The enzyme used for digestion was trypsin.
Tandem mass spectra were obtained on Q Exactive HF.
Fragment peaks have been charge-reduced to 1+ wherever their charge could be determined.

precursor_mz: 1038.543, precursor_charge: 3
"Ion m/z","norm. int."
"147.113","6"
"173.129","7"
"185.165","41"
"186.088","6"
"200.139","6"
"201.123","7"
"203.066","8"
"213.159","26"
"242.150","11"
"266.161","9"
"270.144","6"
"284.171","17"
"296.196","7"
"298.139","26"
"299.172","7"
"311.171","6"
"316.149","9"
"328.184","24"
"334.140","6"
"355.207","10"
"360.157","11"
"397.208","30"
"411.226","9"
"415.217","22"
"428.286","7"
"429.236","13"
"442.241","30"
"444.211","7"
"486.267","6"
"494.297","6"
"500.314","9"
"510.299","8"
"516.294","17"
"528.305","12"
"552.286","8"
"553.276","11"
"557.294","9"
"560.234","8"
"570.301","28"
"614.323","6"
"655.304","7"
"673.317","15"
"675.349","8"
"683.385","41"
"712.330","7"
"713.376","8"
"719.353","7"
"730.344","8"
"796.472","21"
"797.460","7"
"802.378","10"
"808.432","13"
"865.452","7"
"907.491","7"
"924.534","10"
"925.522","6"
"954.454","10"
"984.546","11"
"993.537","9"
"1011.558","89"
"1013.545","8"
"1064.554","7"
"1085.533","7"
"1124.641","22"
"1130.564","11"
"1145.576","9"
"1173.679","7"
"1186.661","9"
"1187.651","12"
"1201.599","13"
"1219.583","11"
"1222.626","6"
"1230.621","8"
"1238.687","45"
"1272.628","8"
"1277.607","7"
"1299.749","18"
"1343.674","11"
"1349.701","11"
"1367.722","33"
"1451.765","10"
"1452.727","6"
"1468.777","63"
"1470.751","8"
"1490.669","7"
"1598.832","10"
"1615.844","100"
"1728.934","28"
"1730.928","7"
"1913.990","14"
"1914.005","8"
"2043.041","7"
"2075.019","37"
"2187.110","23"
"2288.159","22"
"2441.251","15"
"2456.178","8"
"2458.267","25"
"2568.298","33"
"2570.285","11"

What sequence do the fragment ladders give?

The 3+ precursor at m/z 1038.543 corresponds to a neutral mass of 3112.607 Da.

From the C-terminus, the y series, with water plus one proton (19.018) as its origin:
y1 147.113: +128.095 = K
y2 284.171: +137.058 = H
y3 355.207: +71.036 = A
y4 442.241: +87.034 = S
y5 570.301: +128.060 = Q
y6 683.385: +113.084 = L/I
y7 796.472: +113.087 = L/I
y8 924.534: +128.062 = Q
y9 1011.558: +87.024 = S
y10 1124.641: +113.083 = L/I
y11 1238.687: +114.046 = N
y12 1367.722: +129.035 = E
y13 1468.777: +101.055 = T
y14 1615.844: +147.067 = F
y15 1728.934: +113.090 = L/I
y17 1914.005: +185.071 = a gap that fits A + N, or G + Q (order open)
y18 2043.041: +129.036 = E
y20 2187.110: +144.069 = a gap that fits G + S (order open)
y21 2288.159: +101.049 = T
y23 2458.267: +170.108 = a gap that fits A + V, or G + L/I (order open)
End of the y ladder to MH+: 655.35 = residues not identified by this step

Reading the b ions from the N-terminus, with a proton (1.007) as the start:
b2 213.159: +212.152 = a gap that fits L/I + V (order open)
b3 328.184: +115.025 = D
b4 415.217: +87.033 = S
b5 528.305: +113.088 = L/I
b7 713.376: +185.071 = a gap that fits A + N, or G + Q (order open)
b(n) 984.546: +271.170 = residues not identified by this step

b 528.305 plus y 2458.267 differs from the neutral mass plus two protons by 128.05 = Q
b 713.376 plus y 2458.267 differs from the neutral mass plus two protons by 57.02 = G
b 713.376 plus y 2288.159 differs from the neutral mass plus two protons by 113.09 = L/I
b 984.546 plus y 2187.110 differs from the neutral mass plus two protons by 57.03 = G
b 984.546 plus y 2043.041 differs from the neutral mass plus two protons by 87.03 = S

These singly charged ions give only part of the sequence: [gap 212.152]DSLQGLTGSE[gap 185.071]LFTENLSQLLQSAHK. I and L are not distinguished.

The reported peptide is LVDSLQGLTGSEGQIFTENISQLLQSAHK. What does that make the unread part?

212.152 Da is LV, whose residues add up to 212.152.
185.071 Da is GQ, whose residues add up to 185.080.
Whole peptide: calculated 3112.604 Da, measured 3112.607.

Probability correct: 99%
Marked peaks: y1 147.113; SL-CO internal 173.129; a2 185.165; QG internal 186.088; SL internal 201.123; DS internal 203.066; b2 213.159; LQ internal 242.150; y2-H2O 266.161; y2 284.171; DSL-H2O internal 298.139; LQG internal 299.172; DSL internal 316.149; b3 328.184; y3 355.207; b4-H2O 397.208; b4 415.217; y4 442.241; DSLQ internal 444.211; b5-H2O 510.299; b5 528.305; y5-H2O 552.286; y5-NH3 553.276; y5 570.301; y6 683.385; b7 713.376; y7 796.472; y14++ 808.432; y8-NH3 907.491; y8 924.534; b10 984.546; y9-H2O 993.537; y9 1011.558; y20-NH3++ 1085.533; y10 1124.641; y11 1238.687; y12-H2O 1349.701; y12 1367.722; y13-NH3 1451.765; y13 1468.777; y14-NH3 1598.832; y14 1615.844; y15 1728.934; y17 1914.005; y18 2043.041; y20 2187.110; y21 2288.159; y23-NH3 2441.251; y23 2458.267; y24-H2O 2568.298